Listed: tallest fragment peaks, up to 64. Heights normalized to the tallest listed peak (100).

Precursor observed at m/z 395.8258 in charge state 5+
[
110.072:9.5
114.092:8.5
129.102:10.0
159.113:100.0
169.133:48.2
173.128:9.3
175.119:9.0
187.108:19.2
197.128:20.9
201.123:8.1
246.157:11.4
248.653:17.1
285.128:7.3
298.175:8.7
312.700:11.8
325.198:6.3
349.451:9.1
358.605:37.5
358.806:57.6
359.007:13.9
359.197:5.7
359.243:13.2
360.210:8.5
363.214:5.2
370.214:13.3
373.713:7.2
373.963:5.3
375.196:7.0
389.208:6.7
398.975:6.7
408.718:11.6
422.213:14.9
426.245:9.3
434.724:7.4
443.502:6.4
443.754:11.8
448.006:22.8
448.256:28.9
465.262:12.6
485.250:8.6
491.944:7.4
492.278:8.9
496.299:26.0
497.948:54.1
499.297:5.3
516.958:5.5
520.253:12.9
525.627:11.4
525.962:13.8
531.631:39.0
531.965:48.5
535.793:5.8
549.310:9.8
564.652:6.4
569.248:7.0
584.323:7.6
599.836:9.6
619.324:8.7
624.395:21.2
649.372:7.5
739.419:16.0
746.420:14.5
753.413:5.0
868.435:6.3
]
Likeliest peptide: SVPVTPARPPPHN[+0.9840]KHLAR [firm, 99%]
Chemical formula: C88H143N29O23 | Calculated mass: 1974.0912 Da | Error: +0.7 ppm | Bond coverage: 12 of 17 | Source protein: Cell division cycle-associated protein 3 (CDCA3, Q99618) | Location: 6-23 | Species: Homo sapiens | Precursor neutral mass: 1974.093 Da | Order taken from the database: S1-V2, P6-R8, P10-H12
Fragment assignments:
[
110.072:9.5 (Imm-H)
114.092:8.5 (?)
129.102:10.0 (?)
159.113:100.0 (a2+)
169.133:48.2 (?)
173.128:9.3 (?)
175.119:9.0 (y1+)
187.108:19.2 (b2+)
197.128:20.9 (?)
201.123:8.1 (?)
246.157:11.4 (y2+)
248.653:17.1 (y4++)
285.128:7.3 (?)
298.175:8.7 (internal PVT)
312.700:11.8 (y5++)
325.198:6.3 (internal PAR)
349.451:9.1 (?)
358.605:37.5 (y16^5)
358.806:57.6 (y16^5 iso1)
359.007:13.9 (y16^5 iso2)
359.197:5.7 (?)
359.243:13.2 (y3+)
360.210:8.5 (?)
363.214:5.2 (?)
370.214:13.3 (y6++)
373.713:7.2 (?)
373.963:5.3 (?)
375.196:7.0 (?)
389.208:6.7 (?)
398.975:6.7 (?)
408.718:11.6 (?)
422.213:14.9 (?)
426.245:9.3 (internal TPAR)
434.724:7.4 (?)
443.502:6.4 (?)
443.754:11.8 (?)
448.006:22.8 (?)
448.256:28.9 (?)
465.262:12.6 (?)
485.250:8.6 (?)
491.944:7.4 (?)
492.278:8.9 (?)
496.299:26.0 (y4+)
497.948:54.1 (y13+++)
499.297:5.3 (?)
516.958:5.5 (?)
520.253:12.9 (?)
525.627:11.4 (?)
525.962:13.8 (?)
531.631:39.0 (y14+++)
531.965:48.5 (y14+++ iso1)
535.793:5.8 (y9++)
549.310:9.8 (?)
564.652:6.4 (y15+++)
569.248:7.0 (?)
584.323:7.6 (y10++)
599.836:9.6 (?)
619.324:8.7 (?)
624.395:21.2 (y5+)
649.372:7.5 (?)
739.419:16.0 (y6+)
746.420:14.5 (y13++)
753.413:5.0 (?)
868.435:6.3 (?)
]

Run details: The biological source of the sample is Homo sapiens. Proteins were cut into peptides with trypsin. Fragmentation method: HCD.